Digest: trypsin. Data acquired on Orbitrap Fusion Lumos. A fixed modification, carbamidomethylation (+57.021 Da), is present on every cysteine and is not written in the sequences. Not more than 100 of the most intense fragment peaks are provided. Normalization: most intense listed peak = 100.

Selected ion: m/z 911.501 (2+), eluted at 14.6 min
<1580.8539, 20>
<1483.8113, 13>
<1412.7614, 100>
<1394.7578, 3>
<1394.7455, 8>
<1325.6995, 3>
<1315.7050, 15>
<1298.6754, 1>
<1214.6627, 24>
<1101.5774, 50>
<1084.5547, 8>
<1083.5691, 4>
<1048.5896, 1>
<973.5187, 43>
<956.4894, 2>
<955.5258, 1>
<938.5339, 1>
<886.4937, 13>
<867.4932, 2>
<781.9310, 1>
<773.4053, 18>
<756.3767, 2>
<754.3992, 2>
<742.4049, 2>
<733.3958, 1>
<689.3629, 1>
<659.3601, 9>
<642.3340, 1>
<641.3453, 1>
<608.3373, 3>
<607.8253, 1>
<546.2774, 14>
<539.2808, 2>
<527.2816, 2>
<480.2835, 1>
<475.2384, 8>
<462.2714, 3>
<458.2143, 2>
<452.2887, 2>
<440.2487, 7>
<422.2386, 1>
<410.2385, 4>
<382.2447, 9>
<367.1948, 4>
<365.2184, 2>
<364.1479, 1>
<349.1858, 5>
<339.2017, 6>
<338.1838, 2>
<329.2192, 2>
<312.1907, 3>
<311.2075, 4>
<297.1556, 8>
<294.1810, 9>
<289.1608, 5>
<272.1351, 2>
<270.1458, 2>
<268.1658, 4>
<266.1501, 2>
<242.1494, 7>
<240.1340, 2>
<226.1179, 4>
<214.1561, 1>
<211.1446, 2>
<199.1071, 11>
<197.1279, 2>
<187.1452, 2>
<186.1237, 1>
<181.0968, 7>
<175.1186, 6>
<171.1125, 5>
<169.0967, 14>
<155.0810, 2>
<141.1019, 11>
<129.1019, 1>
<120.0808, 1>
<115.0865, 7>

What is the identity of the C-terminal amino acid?
It is arginine (R).

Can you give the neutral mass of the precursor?
Take the m/z, subtract 1.00728, multiply what remains by 2, and you get 1820.987 Da.

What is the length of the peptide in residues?
Peptide length = 17 residues.

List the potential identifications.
{"AGLPAPTIQSLNLAWNR": "high"}

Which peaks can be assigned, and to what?
y_12 = 1412.76, y_9 = 1101.58, y_8 = 973.52, y_10 = 1214.66, y_14 = 1580.85, y_6 = 773.41, y_11 = 1315.71, internal PA = 169.10, y_4 = 546.28, y_13 = 1483.81, y_7 = 886.49, internal PT = 199.11, internal PA-CO = 141.10, a_5 = 382.24, internal PTI-H2O = 294.18, y_5 = 659.36, y_3 = 475.24, y_9-NH3 = 1084.55, b_3 = 242.15, internal PTIQ = 440.25, internal PT-H2O = 181.10, b_4 = 339.20, y_1 = 175.12, y_2 = 289.16, internal GL = 171.11, internal GLP = 268.17, internal PAPT = 367.19, a_4 = 311.21, b_5 = 410.24, y_9-H2O = 1083.57, internal PTI = 312.19, y_12-H2O = 1394.76, b_7 = 608.34, internal APT = 270.15, y_8-NH3 = 956.49, internal LP = 211.14, y_2-NH3 = 272.14, y_3-NH3 = 458.21, internal PTIQS = 527.28, y_6-NH3 = 756.38, y_13^2+ = 742.40, internal PAP = 266.15, y_11-NH3 = 1298.68, y_14-H2O^2+ = 781.93, internal PAPTI = 480.28, y_13-H2O^2+ = 733.40, a_3 = 214.16, y_5-NH3 = 642.33

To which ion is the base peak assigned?
The peak at m/z 1412.7614 is assigned to y_12, which represents the last 12 residues (PTIQSLNLAWNR), charge 1+.

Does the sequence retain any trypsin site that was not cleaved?
Missed sites: 0.

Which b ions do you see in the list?
b3, b4, b5 and b7.